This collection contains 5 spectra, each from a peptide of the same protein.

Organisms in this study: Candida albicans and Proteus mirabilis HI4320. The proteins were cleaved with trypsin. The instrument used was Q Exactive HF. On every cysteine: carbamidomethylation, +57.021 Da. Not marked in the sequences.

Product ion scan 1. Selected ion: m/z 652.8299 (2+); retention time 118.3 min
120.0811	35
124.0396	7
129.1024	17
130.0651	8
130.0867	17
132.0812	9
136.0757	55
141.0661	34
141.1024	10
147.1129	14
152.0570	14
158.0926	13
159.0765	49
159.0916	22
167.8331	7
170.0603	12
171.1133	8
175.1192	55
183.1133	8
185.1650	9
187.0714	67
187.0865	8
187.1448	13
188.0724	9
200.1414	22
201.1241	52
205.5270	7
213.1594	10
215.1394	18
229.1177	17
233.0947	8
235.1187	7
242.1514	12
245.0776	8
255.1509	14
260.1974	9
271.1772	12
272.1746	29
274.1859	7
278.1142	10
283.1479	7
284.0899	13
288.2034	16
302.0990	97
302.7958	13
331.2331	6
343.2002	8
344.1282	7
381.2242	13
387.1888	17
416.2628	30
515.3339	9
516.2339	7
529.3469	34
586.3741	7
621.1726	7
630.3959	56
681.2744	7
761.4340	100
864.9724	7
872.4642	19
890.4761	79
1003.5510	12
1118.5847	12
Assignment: GEDLEMTIQLR (prob. 0.99)
Annotated peaks: {"761.4340": "y6+", "302.0990": "b3+", "890.4761": "y7+", "187.0714": "b2+", "630.3959": "y5+", "175.1192": "y1+", "201.1241": "int(DL-CO)", "159.0765": "a2+", "529.3469": "y4+", "416.2628": "y3+", "872.4642": "y7-H2O+", "215.1394": "int(TI)", "229.1177": "int(DL)", "288.2034": "y2+", "284.0899": "b3-H2O+", "187.1448": "int(TI-CO)", "158.0926": "y1-NH3+", "381.2242": "y6++", "1118.5847": "y9+", "242.1514": "int(IQ)", "271.1772": "y2-NH3+", "188.0724": "b2+ isotope", "233.0947": "int(MT)", "343.2002": "int(TIQ)", "245.0776": "int(ED)"}

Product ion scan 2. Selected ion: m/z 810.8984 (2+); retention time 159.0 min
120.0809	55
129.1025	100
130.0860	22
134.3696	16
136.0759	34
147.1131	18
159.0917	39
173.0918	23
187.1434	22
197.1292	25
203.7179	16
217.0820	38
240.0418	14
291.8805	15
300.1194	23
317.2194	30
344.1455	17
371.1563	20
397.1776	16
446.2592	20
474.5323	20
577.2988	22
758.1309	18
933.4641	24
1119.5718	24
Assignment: ATDTLWEQVMEGIK (prob. 0.99)
Annotated peaks: {"129.1025": "y1-H2O+", "159.0917": "Imm-W", "317.2194": "y3+", "1119.5718": "y9+", "933.4641": "y8+", "173.0918": "b2+", "577.2988": "y5+", "130.0860": "y1-NH3+", "446.2592": "y4+", "371.1563": "b4-H2O+", "147.1131": "y1+"}

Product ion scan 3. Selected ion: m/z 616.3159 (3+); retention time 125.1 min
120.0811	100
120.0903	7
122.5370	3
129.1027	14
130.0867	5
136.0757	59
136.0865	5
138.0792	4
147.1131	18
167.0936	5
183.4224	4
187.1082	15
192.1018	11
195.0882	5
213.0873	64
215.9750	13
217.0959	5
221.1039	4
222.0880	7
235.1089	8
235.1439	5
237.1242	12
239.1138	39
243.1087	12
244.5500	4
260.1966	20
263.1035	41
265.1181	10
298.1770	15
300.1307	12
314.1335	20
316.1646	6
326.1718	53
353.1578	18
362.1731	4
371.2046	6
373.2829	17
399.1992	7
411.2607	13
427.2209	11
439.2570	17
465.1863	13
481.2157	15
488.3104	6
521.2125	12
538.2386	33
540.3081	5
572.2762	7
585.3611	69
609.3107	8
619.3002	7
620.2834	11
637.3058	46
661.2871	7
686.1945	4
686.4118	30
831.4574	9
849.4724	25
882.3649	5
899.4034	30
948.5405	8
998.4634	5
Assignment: THNQGVFDVYTPDILK (prob. 0.99)
Annotated peaks: {"120.0811": "Imm-F", "585.3611": "y5+", "213.0873": "int(PD)", "136.0757": "Imm-Y", "326.1718": "int(PDI)", "637.3058": "b6+", "263.1035": "int(FD)", "239.1138": "b2+", "538.2386": "b5+", "899.4034": "b8+", "686.4118": "y6+", "849.4724": "y7+", "260.1966": "y2+", "314.1335": "int(TPD)", "147.1131": "y1+", "353.1578": "b3+", "373.2829": "y3+", "439.2570": "int(PDIL)", "481.2157": "b4+", "129.1027": "y1-H2O+", "237.1242": "int(YT-CO)", "300.1307": "int(NQG)", "521.2125": "b5-NH3+", "243.1087": "int(NQ)", "427.2209": "int(TPDI)", "620.2834": "b6-NH3+", "265.1181": "int(YT)", "831.4574": "y7-H2O+", "609.3107": "a6+", "235.1089": "int(FD-CO)", "948.5405": "y8+", "399.1992": "int(NQGV)", "619.3002": "b6-H2O+", "488.3104": "y4+", "998.4634": "b9+", "130.0867": "y1-NH3+", "882.3649": "b8-NH3+", "221.1039": "b2-H2O+", "362.1731": "int(VFD)"}

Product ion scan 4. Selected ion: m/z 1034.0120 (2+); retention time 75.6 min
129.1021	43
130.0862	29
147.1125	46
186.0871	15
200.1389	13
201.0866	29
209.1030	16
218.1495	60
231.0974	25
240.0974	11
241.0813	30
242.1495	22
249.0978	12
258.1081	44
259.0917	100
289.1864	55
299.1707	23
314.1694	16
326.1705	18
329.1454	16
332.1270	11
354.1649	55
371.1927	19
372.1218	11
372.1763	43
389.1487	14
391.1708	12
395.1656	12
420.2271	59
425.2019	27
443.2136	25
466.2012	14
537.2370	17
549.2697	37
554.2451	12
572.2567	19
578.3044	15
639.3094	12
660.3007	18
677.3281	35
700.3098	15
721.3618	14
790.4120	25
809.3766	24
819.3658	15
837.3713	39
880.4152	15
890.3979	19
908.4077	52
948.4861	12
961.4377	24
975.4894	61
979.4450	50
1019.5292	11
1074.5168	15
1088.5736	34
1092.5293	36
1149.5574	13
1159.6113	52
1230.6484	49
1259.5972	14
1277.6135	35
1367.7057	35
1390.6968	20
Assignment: EEIAEQHAALGQIQEMAAK (prob. 0.99)
Annotated peaks: {"259.0917": "b2+", "975.4894": "y9+", "218.1495": "y2+", "420.2271": "y4+", "289.1864": "y3+", "354.1649": "b3-H2O+", "1159.6113": "y11+", "908.4077": "b8+", "979.4450": "b9+", "1230.6484": "y12+", "147.1125": "y1+", "258.1081": "int(EQ)", "129.1021": "y1-H2O+", "372.1763": "b3+", "837.3713": "b7+", "549.2697": "y5+", "1092.5293": "b10+", "677.3281": "y6+", "1367.7057": "y13+", "1277.6135": "b12+", "1088.5736": "y10+", "241.0813": "b2-H2O+", "201.0866": "int(AE)", "130.0862": "y1-NH3+", "425.2019": "b4-H2O+", "790.4120": "y7+", "443.2136": "b4+", "231.0974": "a2+", "809.3766": "a7+", "961.4377": "b9-H2O+", "299.1707": "int(LGQ)", "242.1495": "int(QI)", "1390.6968": "b13+", "572.2567": "b5+", "371.1927": "int(IQE)", "890.3979": "b8-H2O+", "660.3007": "y6-NH3+", "209.1030": "int(HA)", "329.1454": "int(AEQ)", "314.1694": "int(EIA)", "819.3658": "b7-H2O+", "186.0871": "int(GQ)", "700.3098": "b6+", "880.4152": "a8+", "1074.5168": "b10-H2O+", "389.1487": "int(QEM)", "466.2012": "int(AEQH)", "1259.5972": "b12-H2O+", "200.1389": "y2-H2O+", "1149.5574": "b11+", "395.1656": "int(EQH)", "639.3094": "b12++", "554.2451": "b5-H2O+", "332.1270": "int(EMA)", "240.0974": "int(EQ-H2O)"}

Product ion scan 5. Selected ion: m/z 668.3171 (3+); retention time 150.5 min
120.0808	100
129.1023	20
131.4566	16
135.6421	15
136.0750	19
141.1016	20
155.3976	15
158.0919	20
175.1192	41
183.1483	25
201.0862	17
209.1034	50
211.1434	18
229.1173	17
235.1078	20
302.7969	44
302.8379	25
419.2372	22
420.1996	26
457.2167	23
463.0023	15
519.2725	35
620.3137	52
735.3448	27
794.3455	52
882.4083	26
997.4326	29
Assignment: HAPIMDEVLDFDTVMNR (prob. 0.99)
Annotated peaks: {"120.0808": "Imm-F", "620.3137": "y5+", "794.3455": "b7+", "209.1034": "b2+", "175.1192": "y1+", "519.2725": "y4+", "997.4326": "y8+", "735.3448": "y6+", "882.4083": "y7+", "420.1996": "y3+", "183.1483": "int(PI-CO)", "419.2372": "b4+", "158.0919": "y1-NH3+", "211.1434": "int(PI)", "229.1173": "int(EV)"}

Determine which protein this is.
Formate acetyltransferase (pflB, B4EV98, Proteus mirabilis).

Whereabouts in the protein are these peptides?
ATDTLWEQVMEGIK (50-63), THNQGVFDVYTPDILK (144-159), GEDLEMTIQLR (211-221), EEIAEQHAALGQIQEMAAK (222-240), HAPIMDEVLDFDTVMNR (463-479).

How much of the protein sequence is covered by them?
Of the 760 residues in the protein, the peptides cover 77, or 10%.